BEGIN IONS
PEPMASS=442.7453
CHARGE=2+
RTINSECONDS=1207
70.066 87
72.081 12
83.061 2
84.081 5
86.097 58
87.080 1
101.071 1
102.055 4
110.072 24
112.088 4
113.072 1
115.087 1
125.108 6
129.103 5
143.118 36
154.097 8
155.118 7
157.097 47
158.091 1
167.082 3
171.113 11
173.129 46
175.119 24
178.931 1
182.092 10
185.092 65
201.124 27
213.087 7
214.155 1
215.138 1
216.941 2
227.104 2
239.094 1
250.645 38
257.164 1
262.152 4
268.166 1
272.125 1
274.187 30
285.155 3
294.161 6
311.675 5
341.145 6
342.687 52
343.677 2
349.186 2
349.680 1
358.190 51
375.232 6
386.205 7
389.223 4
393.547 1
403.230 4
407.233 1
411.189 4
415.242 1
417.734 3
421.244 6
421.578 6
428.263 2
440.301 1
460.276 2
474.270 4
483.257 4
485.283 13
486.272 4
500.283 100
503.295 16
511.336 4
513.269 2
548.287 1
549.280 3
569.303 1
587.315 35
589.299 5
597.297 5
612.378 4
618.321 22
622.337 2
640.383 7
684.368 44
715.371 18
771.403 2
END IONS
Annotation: {"y1": 175.12, "y2": 274.19, "y3": 403.23, "y4": 500.28, "y4^2+": 250.65, "y5": 587.32, "y5^2+": 294.16, "y6": 684.37, "y6^2+": 342.69, "y7": 771.40, "y7^2+": 386.21, "b2": 201.12, "y1-NH3": 158.09, "y2-NH3": 257.16, "y4-NH3": 483.26, "y5-H2O": 569.30, "y5-H2O^2+": 285.16, "a2": 173.13, "internal SP-CO": 157.10, "internal SP-H2O": 167.08, "internal SP": 185.09, "internal PE": 227.10, "internal SPS": 272.13, "internal PSPE": 411.19, "imm P": 70.07, "imm V": 72.08, "imm L/I": 86.10, "imm E": 102.06, "imm R-NH3": 112.09}
Match: LSPSPEVR
P(correct): 99%
Precursor mass error: -0.3 ppm; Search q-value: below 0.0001; Source protein: O-phosphoserine sulfhydrylase (cysM, Q0RQL8); Organism: Frankia alni; Observed mass: 883.476 Da
Probable co-eluting peptide: AVPDQISR (2+), giving b2 171.11, y2 262.15, b3 268.17, y4 503.30, y5 618.32, y6 715.37

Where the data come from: Organism: Frankia alni ACN14a. Experimental condition: strain: ACN14a. The protein sample was treated with trypsin for digestion. Tandem mass spectra were obtained on Q Exactive.